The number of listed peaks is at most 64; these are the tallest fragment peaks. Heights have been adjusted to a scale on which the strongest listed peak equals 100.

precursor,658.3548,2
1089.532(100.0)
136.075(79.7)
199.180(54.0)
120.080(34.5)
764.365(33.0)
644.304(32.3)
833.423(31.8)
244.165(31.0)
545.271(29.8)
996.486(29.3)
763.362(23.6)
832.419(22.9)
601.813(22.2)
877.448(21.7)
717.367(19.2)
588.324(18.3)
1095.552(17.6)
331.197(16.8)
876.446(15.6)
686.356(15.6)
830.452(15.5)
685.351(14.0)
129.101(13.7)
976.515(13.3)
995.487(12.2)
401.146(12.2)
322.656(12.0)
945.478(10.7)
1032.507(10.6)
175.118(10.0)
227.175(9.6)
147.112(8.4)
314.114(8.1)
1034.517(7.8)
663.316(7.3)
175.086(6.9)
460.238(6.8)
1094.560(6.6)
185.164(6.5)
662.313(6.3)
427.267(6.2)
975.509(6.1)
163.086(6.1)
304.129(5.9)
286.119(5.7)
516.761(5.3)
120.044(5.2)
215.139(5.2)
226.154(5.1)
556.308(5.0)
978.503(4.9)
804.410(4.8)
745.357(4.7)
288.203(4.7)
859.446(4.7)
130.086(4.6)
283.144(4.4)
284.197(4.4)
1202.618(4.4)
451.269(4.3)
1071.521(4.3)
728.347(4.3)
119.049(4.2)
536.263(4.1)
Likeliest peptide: LIGSDIEHYIR [99%]
PTMs: none
Chemical formula: C59H94N16O18
Error: +1.4 ppm
Bond coverage: 10 of 10
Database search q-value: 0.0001
Source protein: NAD(P)H-quinone oxidoreductase subunit M, chloroplastic (KIW84_052564, A0A9D5AC36)
Measured neutral mass: 1314.695 Da
Fragment assignments: 1089.532 y(9); 136.075 immonium Y; 199.180 a(2); 545.271 y(9)++; 601.813 y(10)++; 717.367 y(5); 588.324 y(4); 830.452 y(6); 945.478 y(7); 1032.507 y(8); 175.118 y(1); 227.175 b(2); 516.761 y(8)++; 288.203 y(2); 284.197 b(3); 1202.618 y(10); 451.269 y(3); 1071.521 y(9)-H2O; 536.263 y(9)-H2O++

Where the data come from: The sample is from Lathyrus oleraceus. Sample details: material: chloroplast membrane fraction; extract: sucrose gradient membrane fraction, in-gel tryptic digest. Digestion protease: trypsin. Tandem mass spectra were obtained on Orbitrap Eclipse.